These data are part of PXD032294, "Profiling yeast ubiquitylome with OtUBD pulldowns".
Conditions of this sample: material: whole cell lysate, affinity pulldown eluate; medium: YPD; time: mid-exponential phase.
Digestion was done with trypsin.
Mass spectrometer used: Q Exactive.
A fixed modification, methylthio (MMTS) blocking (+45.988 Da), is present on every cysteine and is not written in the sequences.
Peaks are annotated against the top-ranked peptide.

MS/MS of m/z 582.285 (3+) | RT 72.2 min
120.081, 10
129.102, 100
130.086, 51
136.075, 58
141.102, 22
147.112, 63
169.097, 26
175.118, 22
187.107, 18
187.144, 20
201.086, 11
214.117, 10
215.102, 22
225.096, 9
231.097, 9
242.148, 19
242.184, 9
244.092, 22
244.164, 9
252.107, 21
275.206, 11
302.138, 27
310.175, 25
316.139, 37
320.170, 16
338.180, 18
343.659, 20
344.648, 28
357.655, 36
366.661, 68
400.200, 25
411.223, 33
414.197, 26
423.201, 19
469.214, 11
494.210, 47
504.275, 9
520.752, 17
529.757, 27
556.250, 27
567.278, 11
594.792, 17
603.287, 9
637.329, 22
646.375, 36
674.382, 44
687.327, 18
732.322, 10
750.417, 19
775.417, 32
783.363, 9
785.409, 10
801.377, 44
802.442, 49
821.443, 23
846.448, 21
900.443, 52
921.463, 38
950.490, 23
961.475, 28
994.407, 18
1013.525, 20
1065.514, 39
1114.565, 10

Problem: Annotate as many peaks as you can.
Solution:
129.10	y1-H2O
366.66	b6 2+
147.11	y1
136.08	imm Y
900.44	y7
130.09	y1-NH3
494.21	b4
801.38	y6
316.14	b5 2+
357.66	b6-H2O 2+
411.22	y3
529.76	b9 2+
414.20	b7-H2O 2+
310.18	y2
252.11	b2
1013.53	y8
423.20	b7 2+
687.33	y5
520.75	b9-H2O 2+
1114.57	y9
732.32	b6
120.08	imm F
214.12	int(VN)
231.10	int(ET)
783.36	y6-H2O
603.29	b10 2+

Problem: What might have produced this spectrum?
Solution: {"HNNQHTIVNFETYK": "99%"}

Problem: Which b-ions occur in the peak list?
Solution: b2, b4, b5, b6, b7, b9 and b10.

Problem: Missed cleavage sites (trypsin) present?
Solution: No site was missed.